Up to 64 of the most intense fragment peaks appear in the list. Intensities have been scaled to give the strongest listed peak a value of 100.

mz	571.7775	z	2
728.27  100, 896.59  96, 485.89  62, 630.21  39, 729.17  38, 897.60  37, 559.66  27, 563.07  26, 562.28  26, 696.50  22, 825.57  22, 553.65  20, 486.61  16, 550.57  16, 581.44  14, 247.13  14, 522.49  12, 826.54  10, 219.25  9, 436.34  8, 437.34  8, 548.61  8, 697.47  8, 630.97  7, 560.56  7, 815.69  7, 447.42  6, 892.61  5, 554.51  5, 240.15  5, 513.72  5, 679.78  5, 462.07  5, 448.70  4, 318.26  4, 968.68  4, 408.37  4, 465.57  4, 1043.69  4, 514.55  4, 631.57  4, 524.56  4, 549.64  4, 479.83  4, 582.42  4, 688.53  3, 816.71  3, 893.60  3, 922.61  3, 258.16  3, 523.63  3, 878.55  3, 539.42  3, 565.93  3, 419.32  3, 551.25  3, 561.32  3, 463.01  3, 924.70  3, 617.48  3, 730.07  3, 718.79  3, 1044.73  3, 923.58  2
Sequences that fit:
1. VFAEDGSYVR - high, 99%
Calculated mass: 1141.5404 Da; Error: +0.1 ppm; Intensity explained: 41%; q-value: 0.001; Specificity: one end was not made by the enzyme
Peaks accounted for: 219.25: a2, 247.13: b2, 318.26: b3, 447.42: b4, 522.49: y9(2+), 524.56: y4, 562.28: b5, 563.07: parent-H2O(2+), 581.44: y5, 582.42: y5 13C, 688.53: b7-H2O, 696.50: y6, 697.47: y6 13C, 825.57: y7, 826.54: y7 13C, 878.55: y8-H2O, 896.59: y8, 897.60: y8 13C, 968.68: b9, 1043.69: y9, 1044.73: y9 13C

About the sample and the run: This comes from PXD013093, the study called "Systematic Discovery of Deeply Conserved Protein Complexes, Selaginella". Material from Selaginella moellendorffii was analysed. Conditions of this sample: run type: fraction series; material: green tissue; extract: native protein extract, size exclusion chromatography; fraction: SEC fraction 26. The peptides come from proteins digested with trypsin. Recorded on Orbitrap Fusion Lumos. Expect fragment mass errors of up to 0.5 m/z.